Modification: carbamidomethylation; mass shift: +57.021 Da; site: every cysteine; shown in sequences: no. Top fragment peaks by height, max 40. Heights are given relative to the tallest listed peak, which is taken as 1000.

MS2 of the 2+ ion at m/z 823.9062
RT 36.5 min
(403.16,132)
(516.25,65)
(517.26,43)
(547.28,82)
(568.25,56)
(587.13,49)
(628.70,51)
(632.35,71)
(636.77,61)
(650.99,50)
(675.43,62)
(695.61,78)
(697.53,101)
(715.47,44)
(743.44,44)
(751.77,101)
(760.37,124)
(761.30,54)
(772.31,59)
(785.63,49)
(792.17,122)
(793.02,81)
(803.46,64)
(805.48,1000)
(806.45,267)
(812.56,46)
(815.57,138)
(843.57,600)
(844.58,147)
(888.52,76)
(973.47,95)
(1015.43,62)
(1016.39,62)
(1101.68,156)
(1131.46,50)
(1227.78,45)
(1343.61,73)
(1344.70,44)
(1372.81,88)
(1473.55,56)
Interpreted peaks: 403.16 is y3, 516.25 is y4, 772.31 is y6, 1015.43 is y8, 636.77 is y10(2+), 632.35 is b5, 760.37 is b6, 1131.46 is b9, 1343.61 is b11, 761.30 is b6 iso1, 1344.70 is b11 iso1
Call: M[+15.9949]LNQEQDQQLVER (99%)
Modified residues: oxidation on M1
Chemical formula: C66H111N21O26S
Calculated mass: 1645.7730 Da
Error: +15.1 ppm
Explained intensity: 17%
Backbone bonds with an ion: 7 of 12
Precursor neutral mass: 1645.798 Da

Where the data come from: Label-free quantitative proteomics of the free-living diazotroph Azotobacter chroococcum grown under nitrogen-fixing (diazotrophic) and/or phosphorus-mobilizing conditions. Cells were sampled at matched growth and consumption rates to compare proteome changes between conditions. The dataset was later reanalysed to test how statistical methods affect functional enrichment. Sample conditions: organism: Azotobacter chroococcum; strain: NCIMB 8003; material: cells. Protein digestion was performed with trypsin. The mass spectrometer used was Orbitrap Fusion, with CID as the fragmentation method. Fragment tolerance: 0.5 m/z.